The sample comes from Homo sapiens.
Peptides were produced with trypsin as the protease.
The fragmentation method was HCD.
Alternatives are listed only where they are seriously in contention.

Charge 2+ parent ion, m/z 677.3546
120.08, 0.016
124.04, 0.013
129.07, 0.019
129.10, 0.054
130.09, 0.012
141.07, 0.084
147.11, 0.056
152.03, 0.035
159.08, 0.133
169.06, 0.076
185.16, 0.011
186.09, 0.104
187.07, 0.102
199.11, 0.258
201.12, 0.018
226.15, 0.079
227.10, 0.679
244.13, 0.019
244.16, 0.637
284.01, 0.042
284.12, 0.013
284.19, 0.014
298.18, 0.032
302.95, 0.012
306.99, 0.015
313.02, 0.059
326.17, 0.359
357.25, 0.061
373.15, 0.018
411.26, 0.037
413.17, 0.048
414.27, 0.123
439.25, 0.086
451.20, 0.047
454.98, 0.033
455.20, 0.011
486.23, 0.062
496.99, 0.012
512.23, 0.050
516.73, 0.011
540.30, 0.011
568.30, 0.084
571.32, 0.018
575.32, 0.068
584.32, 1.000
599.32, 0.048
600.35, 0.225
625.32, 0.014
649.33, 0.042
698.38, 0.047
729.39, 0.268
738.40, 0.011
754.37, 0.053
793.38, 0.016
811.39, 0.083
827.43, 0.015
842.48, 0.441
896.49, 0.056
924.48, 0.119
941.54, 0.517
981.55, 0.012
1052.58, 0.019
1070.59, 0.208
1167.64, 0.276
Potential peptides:
  GQ(+0.98)PEVLEWGLPK - near certain
Mods: deamidation on Q2
Precursor mass error: -2.2 ppm
Matched intensity: 84%
Protein: Zinc finger protein 44 (ZNF44, P15621)
Organism: Homo sapiens
Marked peaks:
* 147.11 = y1
* 244.16 = y2
* 357.25 = y3
* 414.27 = y4
* 600.35 = y5
* 729.39 = y6
* 842.48 = y7
* 941.54 = y8
* 1070.59 = y9
* 1167.64 = y10
* 584.32 = y10++
* 187.07 = b2
* 284.12 = b3
* 413.17 = b4
* 512.23 = b5
* 625.32 = b6
* 129.10 = y1-H2O
* 130.09 = y1-NH3
* 226.15 = y2-H2O
* 1052.58 = y9-H2O
* 575.32 = y10-H2O++
* 169.06 = b2-H2O
* 159.08 = a2
* 199.11 = Q(+0.98)P-CO internal
* 227.10 = Q(+0.98)P internal
* 326.17 = PEV internal
* 373.15 = EWG internal
* 439.25 = PEVL internal
* 486.23 = LEWG internal
* 568.30 = PEVLE internal
* 754.37 = PEVLEW internal